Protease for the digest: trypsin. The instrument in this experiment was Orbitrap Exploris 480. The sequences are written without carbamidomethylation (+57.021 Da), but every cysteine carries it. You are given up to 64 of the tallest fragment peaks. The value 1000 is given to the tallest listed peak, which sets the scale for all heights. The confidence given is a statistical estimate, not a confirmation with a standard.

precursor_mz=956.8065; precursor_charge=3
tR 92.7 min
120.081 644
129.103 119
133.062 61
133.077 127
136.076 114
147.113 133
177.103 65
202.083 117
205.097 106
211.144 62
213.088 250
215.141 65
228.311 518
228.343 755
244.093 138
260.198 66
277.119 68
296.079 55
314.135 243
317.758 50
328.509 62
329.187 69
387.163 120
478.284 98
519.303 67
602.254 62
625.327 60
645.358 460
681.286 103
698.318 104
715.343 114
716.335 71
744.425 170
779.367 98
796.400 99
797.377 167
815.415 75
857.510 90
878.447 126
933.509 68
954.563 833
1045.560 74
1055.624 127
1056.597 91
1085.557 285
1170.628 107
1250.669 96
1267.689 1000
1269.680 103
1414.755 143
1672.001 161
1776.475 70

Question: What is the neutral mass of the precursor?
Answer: 2867.398 Da, calculated as (m/z − 1.00728) × 3.

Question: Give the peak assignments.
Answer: 1267.69 (y12+), 954.56 (y9+), 120.08 (imm(F)), 645.36 (y6+), 213.09 (internal PD), 314.14 (internal PDT), 744.43 (y7+), 797.38 (b8-NH3+), 1414.76 (y13+), 147.11 (y1+), 387.16 (b4+), 129.10 (y1-H2O+), 202.08 (b2+), 136.08 (imm(Y)), 715.34 (b7+), 1170.63 (y11+), 205.10 (internal GF), 698.32 (b7-NH3+), 796.40 (b8-H2O+), 1250.67 (y12-NH3+), 857.51 (y8+), 277.12 (internal FE), 519.30 (y10-H2O++), 260.20 (y2+), 177.10 (internal GF-CO), 211.14 (internal PL), 602.25 (b6+)

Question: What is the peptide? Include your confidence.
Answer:
1. NSNATNLVGSYGFEFPDTPLVGQAELK | 0.99

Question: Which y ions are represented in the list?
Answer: y1, y2, y6, y7, y8, y9, y11, y12 and y13.

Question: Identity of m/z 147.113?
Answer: The ion at m/z 147.113 is y1+, corresponding to the last residue (K), charge 1+.

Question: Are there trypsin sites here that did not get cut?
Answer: Missed cleavages: none.

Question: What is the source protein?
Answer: Opacity protein and related surface antigens (NCTC10529_00437, A0AAX2J1R3), residues 48 to 74.